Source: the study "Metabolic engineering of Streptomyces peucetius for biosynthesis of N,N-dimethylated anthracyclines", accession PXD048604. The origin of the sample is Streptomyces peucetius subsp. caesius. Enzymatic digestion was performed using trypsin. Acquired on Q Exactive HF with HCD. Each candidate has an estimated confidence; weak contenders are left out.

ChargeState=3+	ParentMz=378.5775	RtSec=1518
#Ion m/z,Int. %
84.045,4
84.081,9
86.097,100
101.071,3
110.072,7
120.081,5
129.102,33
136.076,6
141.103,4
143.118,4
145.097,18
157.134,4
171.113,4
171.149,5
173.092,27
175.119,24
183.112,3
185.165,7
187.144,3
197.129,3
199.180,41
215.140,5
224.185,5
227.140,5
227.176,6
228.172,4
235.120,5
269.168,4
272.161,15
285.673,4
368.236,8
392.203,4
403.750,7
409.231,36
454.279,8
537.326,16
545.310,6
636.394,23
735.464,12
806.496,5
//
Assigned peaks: imm(K-NH3) at 84.081, imm(L/I) at 86.097, imm(H) at 110.072, internal AV-CO at 143.118, internal TA-CO at 145.097, internal AV at 171.113, internal TA at 173.092, y1 at 175.119, internal IT-CO at 187.144, internal IT-H2O at 197.129, a2 at 199.180, internal IT at 215.140, b2 at 227.176, internal VK at 228.172, internal PH at 235.120, y4^2 at 269.168, internal TAV at 272.161, y6^2 at 368.236, y3-NH3 at 392.203, y7^2 at 403.750, y3 at 409.231, y8^2 at 454.279, y4 at 537.326, y5 at 636.394, y6 at 735.464, y7 at 806.496
Peptide call: LITAVVKPHR
Chance of being right: 99%
Elemental formula: C52H92N16O12; Theoretical neutral mass: 1132.7081 Da; Matched intensity: 81%; Cleavages seen: 7 of 9; Observed mass: 1132.711 Da